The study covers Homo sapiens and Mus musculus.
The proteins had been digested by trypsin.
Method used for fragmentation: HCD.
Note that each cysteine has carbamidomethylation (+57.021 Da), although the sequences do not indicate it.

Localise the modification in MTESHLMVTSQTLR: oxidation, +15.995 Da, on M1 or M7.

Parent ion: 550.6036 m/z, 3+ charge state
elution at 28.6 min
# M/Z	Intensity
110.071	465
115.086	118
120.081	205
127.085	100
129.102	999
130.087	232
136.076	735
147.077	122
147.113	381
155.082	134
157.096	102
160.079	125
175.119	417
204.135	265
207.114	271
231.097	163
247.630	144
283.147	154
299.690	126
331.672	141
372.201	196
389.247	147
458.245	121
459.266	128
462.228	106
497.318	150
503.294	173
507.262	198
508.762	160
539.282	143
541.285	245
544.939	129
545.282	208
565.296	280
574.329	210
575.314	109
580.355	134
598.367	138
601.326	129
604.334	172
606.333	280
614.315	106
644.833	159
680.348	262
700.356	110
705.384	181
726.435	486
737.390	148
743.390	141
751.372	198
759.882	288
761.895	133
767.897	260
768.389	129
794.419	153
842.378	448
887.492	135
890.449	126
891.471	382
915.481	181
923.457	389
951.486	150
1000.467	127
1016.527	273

The location is M7: MTESHLM[+15.9949]VTSQTLR. y11²⁺ at 644.833, y13²⁺ at 759.882 and y8 at 951.486 will fit M7 but will not fit M1.

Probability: 0.99
Fragment annotation: {"110.071": "immonium H", "175.119": "y1", "759.882": "y13²⁺", "751.372": "y13-NH3²⁺", "705.384": "y6", "604.334": "y5", "644.833": "y11²⁺", "951.486": "y8", "389.247": "y3", "887.492": "y8-CH4SO", "601.326": "y10²⁺", "544.939": "prec-NH3³⁺", "700.356": "y12-H2O²⁺"}